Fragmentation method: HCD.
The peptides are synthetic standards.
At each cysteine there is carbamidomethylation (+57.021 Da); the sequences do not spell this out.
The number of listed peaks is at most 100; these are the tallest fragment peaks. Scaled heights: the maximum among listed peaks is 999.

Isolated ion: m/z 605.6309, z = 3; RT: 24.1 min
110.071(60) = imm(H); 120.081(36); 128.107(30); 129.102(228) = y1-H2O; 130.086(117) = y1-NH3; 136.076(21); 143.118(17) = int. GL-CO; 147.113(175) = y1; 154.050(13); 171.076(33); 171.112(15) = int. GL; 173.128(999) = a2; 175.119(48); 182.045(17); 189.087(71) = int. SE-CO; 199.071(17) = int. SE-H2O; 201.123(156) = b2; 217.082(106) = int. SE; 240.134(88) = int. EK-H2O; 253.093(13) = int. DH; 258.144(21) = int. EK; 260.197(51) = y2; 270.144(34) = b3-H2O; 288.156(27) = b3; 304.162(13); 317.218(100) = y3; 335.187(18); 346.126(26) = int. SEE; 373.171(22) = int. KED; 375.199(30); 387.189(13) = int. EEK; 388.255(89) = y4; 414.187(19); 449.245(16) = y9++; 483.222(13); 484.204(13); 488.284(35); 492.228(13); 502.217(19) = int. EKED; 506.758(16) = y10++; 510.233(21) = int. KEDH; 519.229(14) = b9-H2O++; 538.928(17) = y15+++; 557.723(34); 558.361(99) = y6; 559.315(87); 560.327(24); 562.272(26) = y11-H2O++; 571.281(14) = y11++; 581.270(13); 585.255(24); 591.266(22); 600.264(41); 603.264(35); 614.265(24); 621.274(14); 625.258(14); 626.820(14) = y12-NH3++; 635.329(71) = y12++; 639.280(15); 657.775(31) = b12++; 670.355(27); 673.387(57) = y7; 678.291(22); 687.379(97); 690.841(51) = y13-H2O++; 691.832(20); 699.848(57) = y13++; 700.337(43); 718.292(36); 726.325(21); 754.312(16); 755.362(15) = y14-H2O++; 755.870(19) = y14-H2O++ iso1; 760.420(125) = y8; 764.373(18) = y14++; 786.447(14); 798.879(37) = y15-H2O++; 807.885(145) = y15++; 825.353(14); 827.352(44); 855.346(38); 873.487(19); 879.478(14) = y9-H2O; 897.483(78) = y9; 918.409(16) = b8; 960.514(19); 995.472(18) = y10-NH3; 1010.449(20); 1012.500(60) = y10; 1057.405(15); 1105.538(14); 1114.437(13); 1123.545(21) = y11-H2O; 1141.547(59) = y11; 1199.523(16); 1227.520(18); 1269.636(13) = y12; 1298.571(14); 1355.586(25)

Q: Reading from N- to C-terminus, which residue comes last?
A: Lysine (K).

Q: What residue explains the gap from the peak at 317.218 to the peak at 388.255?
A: Here the gap is 71.037, a match for alanine (A) with its residue mass of 71.037.

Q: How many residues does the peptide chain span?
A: It has 17 residues.

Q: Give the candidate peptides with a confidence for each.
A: SLSEEKEDHSDGLAGLK
P(correct): 0.99
Next best: none